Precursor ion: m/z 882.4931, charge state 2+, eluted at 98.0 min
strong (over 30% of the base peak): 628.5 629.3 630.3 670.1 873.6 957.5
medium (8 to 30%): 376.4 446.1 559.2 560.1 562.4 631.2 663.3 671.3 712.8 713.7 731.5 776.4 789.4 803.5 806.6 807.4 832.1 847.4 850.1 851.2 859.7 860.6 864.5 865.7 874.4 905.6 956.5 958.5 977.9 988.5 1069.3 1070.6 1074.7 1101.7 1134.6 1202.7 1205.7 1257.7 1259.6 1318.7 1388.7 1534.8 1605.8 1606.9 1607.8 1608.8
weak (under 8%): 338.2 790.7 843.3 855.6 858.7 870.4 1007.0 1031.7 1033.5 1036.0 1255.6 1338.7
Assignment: (tmt)-SEIATQELTGEK(tmt), almost certain
Formula: C70[13C]8H132N16[15N]2O27 | Mass error: -0.1 ppm | Matched intensity: 31% | Backbone bonds with an ion: 10 of 11 | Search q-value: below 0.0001 | Protein match: Microtubule-actin cross-linking factor 1, isoforms 1/2/3/4/5 (MACF1, Q9UPN3) | Residues: 3232-3243 | Protein's organism: Homo sapiens | Precursor neutral mass: 1762.972 Da
Annotation: 376.4 y_1+ | 446.1 b_2+ | 559.2 b_3+ | 562.4 y_3+ | 663.3 y_4+ | 731.5 b_5+ | 776.4 y_5+ | 873.6 precursor-H2O++ | 905.6 y_6+ | 988.5 b_7+ | 1033.5 y_7+ | 1101.7 b_8+ | 1134.6 y_8+ | 1202.7 b_9+ | 1205.7 y_9+ | 1259.6 b_10+ | 1318.7 y_10+ | 1388.7 b_11+

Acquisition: The sample was sourced from Homo sapiens. The digest was prepared with trypsin. Spectra from Orbitrap Fusion, fragmentation method CID. MS2 resolution: low (0.5 m/z tolerance).